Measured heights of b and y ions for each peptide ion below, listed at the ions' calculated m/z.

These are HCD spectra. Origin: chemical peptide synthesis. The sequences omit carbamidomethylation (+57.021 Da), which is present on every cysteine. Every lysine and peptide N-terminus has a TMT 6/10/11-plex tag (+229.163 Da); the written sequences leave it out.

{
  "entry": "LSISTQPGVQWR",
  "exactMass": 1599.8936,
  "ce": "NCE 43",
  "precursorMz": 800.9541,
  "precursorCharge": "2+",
  "mzs": [175.119, 343.254, 361.198, 430.286, 489.257, 543.370, 586.315, 588.325, 630.402, 645.347, 731.450, 742.399, 859.509, 870.458, 971.506, 1013.583, 1058.538, 1112.651, 1171.622, 1258.654],
  "intensities": [73.0, 89.0, 21.0, 100.0, 11.0, 33.0, 3.0, 4.0, 37.0, 5.0, 20.0, 37.0, 24.0, 5.0, 5.0, 8.0, 12.0, 2.0, 4.0, 13.0],
  "assignment": ["y(1)", "b(1)", "y(2)", "b(2)", "y(3)", "b(3)", "y(10)²⁺", "y(4)", "b(4)", "y(5)", "b(5)", "y(6)", "b(6)", "y(7)", "y(8)", "b(8)", "y(9)", "b(9)", "y(10)", "y(11)"]
}

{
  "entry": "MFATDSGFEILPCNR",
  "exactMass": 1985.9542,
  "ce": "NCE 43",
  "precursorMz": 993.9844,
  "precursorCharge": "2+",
  "mzs": [175.119, 289.162, 361.211, 508.279, 546.245, 579.316, 659.329, 680.364, 772.413, 795.391, 882.423, 901.456, 939.444, 1086.513, 1105.546, 1192.578, 1215.555],
  "intensities": [40.0, 13.0, 100.0, 62.0, 65.0, 33.0, 15.0, 17.0, 28.0, 44.0, 13.0, 7.0, 39.0, 17.0, 10.0, 49.0, 33.0],
  "assignment": ["y(1)", "y(2)", "b(1)", "b(2)", "y(4)", "b(3)", "y(5)", "b(4)", "y(6)", "b(5)", "b(6)", "y(7)", "b(7)", "b(8)", "y(9)", "y(10)", "b(9)"]
}

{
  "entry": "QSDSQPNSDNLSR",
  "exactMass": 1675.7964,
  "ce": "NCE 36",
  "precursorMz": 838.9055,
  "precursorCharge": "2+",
  "mzs": [175.119, 262.151, 358.229, 375.235, 445.261, 489.278, 560.288, 604.305, 647.320, 691.337, 775.378, 805.380, 872.431, 902.433, 986.474, 1030.491, 1073.506, 1117.523, 1188.533, 1232.550, 1302.576, 1319.582, 1415.660],
  "intensities": [32.0, 8.0, 42.0, 6.0, 12.0, 100.0, 88.0, 6.0, 24.0, 6.0, 84.0, 4.0, 2.0, 50.0, 10.0, 6.0, 4.0, 76.0, 26.0, 10.0, 10.0, 30.0, 4.0],
  "assignment": ["y(1)", "y(2)", "b(1)", "y(3)", "b(2)", "y(4)", "b(3)", "y(5)", "b(4)", "y(6)", "b(5)", "y(7)", "b(6)", "y(8)", "b(7)", "y(9)", "b(8)", "y(10)", "b(9)", "y(11)", "b(10)", "y(12)", "b(11)"]
}